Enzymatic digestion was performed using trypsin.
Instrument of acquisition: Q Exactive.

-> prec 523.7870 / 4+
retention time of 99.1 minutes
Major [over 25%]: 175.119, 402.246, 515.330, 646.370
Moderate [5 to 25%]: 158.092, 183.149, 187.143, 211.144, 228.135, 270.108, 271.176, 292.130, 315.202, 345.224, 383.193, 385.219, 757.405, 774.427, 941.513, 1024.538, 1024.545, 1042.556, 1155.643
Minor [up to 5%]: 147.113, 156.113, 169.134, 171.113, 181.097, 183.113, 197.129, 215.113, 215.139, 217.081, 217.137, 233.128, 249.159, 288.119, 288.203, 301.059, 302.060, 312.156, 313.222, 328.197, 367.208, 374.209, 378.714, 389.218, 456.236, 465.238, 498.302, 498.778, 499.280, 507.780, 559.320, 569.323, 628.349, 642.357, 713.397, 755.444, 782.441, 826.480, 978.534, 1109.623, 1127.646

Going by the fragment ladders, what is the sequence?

From precursor m/z 523.7870 and charge 4+, the neutral mass comes to 2091.119 Da.

y series, reading in from the C-terminus, initial value water plus a proton (19.018):
y1 175.119: +156.101 = R
y2 288.203: +113.084 = L/I
y3 345.224: +57.021 = G
y4 402.246: +57.022 = G
y5 515.330: +113.084 = L/I
y6 646.370: +131.040 = M
y7 774.427: +128.057 = Q
Delta mass, final y ion to intact peptide (MH+): 1317.70 = a stretch of undetermined residues

Reading the b ions from the N-terminus, with a proton (1.007) as the start:
b2 211.144: +210.137 = a mass that would fit L/I + P
b3 374.209: +163.065 = Y
b5 559.320: +185.111 = a mass that would fit G + K
b7 755.444: +196.124 = a mass that would fit P + V
b8 826.480: +71.036 = A
b9 941.513: +115.033 = D
b10 1042.556: +101.043 = T
b11 1155.643: +113.087 = L/I

b 1155.643 plus y 774.427 differs from the neutral mass plus two protons by 163.06 = Y

So far the sequence reads <gap 210.137>Y<gap 185.111><gap 196.124>ADTLYQMLGGLR, with masses in place of the unread parts. I and L are not distinguished.

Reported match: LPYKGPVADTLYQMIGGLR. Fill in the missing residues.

210.137 Da is LP, whose residues add up to 210.137.
185.111 Da is KG, whose residues add up to 185.116.
196.124 Da is PV, whose residues add up to 196.121.
The peptide's calculated mass is 2091.119 Da.

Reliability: secure, 99%
Labelled peaks: 158.092 y1-NH3, 169.134 int. PV-CO, 171.113 int. VA, 175.119 y1, 183.149 a2, 187.143 int. TL-CO, 197.129 int. PV, 211.144 b2, 215.139 int. TL, 217.081 int. DT, 228.135 int. IGG, 270.108 int. ADT-H2O, 271.176 y2-NH3, 288.119 int. ADT, 288.203 y2, 292.130 int. YQ, 328.197 y3-NH3, 345.224 y3, 374.209 b3, 383.193 int. PVAD, 385.219 y4-NH3, 389.218 int. PYK, 402.246 y4, 498.302 y5-NH3, 515.330 y5, 559.320 b5, 569.323 b11-H2O^2, 642.357 int. PYKGPV, 646.370 y6, 755.444 b7, 757.405 y7-NH3, 774.427 y7, 826.480 b8, 941.513 b9, 1024.545 b10-H2O, 1042.556 b10, 1127.646 a11, 1155.643 b11